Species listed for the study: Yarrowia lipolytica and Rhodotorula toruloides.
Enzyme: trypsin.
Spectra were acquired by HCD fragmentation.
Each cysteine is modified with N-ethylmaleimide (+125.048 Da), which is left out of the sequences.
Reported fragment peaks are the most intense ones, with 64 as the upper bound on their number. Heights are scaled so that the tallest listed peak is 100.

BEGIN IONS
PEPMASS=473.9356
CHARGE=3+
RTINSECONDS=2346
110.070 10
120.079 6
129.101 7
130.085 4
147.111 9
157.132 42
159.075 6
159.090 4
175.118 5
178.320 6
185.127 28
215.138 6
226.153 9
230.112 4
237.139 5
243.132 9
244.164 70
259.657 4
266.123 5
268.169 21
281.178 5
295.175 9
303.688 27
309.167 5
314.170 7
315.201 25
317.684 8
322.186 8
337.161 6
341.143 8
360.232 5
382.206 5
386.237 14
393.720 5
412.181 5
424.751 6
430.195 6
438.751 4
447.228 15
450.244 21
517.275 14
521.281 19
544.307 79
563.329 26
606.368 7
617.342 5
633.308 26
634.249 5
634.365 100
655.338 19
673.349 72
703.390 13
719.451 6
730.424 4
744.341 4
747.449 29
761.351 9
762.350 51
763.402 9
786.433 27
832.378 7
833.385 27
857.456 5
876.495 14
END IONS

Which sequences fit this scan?
LAHQLALEASAAPK
Conf.: 0.99

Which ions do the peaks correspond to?
147.111: y1, 244.164: y2, 315.201: y3, 386.237: y4, 237.139: y5++, 544.307: y6, 673.349: y7, 786.433: y8, 393.720: y8++, 185.127: b2, 322.186: b3, 450.244: b4, 563.329: b5, 634.365: b6, 317.684: b6++, 747.449: b7, 876.495: b8, 438.751: b8++, 129.101: y1-H2O, 130.085: y1-NH3, 226.153: y2-H2O, 655.338: y7-H2O, 617.342: b6-NH3, 730.424: b7-NH3, 157.132: a2, 606.368: a6, 719.451: a7, 159.075: internal-AS, 215.138: internal-LE-CO, 230.112: internal-ASA, 243.132: internal-LE, 266.123: internal-HQ, 314.170: internal-ALE, 337.161: internal-AHQ, 110.070: immonium H